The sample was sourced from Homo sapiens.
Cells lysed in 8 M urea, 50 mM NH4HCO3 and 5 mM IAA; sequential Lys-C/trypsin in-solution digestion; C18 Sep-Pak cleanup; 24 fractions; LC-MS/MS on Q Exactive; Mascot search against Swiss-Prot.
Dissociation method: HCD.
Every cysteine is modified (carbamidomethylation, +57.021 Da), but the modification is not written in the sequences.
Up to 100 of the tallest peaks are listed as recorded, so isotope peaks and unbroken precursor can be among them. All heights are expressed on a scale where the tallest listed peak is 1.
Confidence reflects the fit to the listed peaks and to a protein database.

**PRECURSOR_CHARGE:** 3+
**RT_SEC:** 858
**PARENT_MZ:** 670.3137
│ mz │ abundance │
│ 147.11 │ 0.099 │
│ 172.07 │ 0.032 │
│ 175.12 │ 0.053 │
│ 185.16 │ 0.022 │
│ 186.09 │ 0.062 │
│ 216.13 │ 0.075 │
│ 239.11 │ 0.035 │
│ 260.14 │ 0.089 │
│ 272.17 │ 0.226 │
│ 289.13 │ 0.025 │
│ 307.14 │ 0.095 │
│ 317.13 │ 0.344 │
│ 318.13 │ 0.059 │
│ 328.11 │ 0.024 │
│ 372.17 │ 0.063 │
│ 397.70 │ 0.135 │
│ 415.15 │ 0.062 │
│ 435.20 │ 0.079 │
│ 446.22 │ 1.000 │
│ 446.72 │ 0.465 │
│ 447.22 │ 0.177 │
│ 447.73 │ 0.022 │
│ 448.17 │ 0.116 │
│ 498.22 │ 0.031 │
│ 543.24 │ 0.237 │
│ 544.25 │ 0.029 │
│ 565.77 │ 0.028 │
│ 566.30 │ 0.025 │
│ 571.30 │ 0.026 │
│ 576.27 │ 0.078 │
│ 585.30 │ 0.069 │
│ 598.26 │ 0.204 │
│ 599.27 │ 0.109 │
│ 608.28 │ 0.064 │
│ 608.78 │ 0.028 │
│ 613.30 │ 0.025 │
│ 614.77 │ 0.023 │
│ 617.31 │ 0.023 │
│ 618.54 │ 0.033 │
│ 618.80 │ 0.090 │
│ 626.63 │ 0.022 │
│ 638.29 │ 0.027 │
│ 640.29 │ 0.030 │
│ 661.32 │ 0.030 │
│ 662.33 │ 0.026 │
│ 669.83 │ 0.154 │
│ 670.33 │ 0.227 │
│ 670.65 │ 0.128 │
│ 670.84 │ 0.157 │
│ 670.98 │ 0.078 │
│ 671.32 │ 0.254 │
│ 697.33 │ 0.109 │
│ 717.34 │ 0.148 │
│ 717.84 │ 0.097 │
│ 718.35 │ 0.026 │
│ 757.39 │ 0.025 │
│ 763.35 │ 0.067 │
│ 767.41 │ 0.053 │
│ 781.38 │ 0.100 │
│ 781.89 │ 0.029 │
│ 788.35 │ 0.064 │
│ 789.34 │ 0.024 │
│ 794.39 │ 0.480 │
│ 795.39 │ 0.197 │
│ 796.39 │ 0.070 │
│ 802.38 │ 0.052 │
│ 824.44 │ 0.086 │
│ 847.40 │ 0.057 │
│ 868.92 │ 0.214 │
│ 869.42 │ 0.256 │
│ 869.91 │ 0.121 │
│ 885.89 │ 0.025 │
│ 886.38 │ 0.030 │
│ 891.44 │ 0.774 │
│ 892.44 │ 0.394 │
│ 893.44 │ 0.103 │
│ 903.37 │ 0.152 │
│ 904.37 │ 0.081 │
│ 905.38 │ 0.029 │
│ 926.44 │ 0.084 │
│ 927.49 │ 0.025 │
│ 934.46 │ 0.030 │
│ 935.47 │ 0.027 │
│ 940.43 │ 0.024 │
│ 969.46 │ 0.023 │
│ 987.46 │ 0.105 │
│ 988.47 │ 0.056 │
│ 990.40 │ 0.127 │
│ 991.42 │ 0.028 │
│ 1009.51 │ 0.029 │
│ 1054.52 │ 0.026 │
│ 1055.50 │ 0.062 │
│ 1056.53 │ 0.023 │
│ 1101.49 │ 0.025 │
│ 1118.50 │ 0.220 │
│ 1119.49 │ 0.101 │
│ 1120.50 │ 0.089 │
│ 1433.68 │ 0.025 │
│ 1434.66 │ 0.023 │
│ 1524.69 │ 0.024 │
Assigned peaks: y1 +K 147.11, y2 +C 307.14, y4 +GA 435.20, y5 +Y 598.26, y6 +V 697.33, y7 +P 794.39, y7(2+) 397.70, y8 +P 891.44, y8(2+) 446.22, y13 1433.68, y13(2+) 717.34, y14(2+) +K 781.38, y17(3+) +GQM 626.63, b3 +MGQ 317.13, b4 +M 448.17, b5 +K 576.27, b7 +PD 788.35, b8 +D 903.37, b9 +S 990.40, b10 +K 1118.50, b11(2+) +P 608.28, a3 289.13, internal-GQ 186.09, internal-SK 216.13, internal-MK 260.14, internal-PDD 328.11, internal-PDDS 415.15, internal-PDDSK 543.24, internal-PPVYGA 585.30, internal-PDDSKP 640.29, b3 M+1 318.13, y8(2+) M+1 446.72, y8(2+) M+2 447.22, y8(2+) M+3 447.73, internal-PDDSK M+1 544.25, y5 M+1 599.27, b11(2+) M+1 608.78, y13(2+) M+1 717.84, y13(2+) M+2 718.35, y14(2+) M+1 781.89, b7 M+1 789.34, y7 M+1 795.39, y7 M+2 796.39, y8 M+1 892.44, y8 M+2 893.44, b8 M+1 904.37, b10 M+1 1119.49, b10 M+2 1120.50
Proposed peptide: MGQMKPDDSKPPVYGACK
Estimated confidence: very strong, 99%
Competing matches: none in contention
Mods: only the fixed ones
Chemical formula: C85H137N23O27S3
Explained intensity: 68%
Bonds covered: 14 of 17
Protein match: Fumarylacetoacetase (FAH, P16930)
Position in protein: 177-194
Measured neutral mass: 2007.919 Da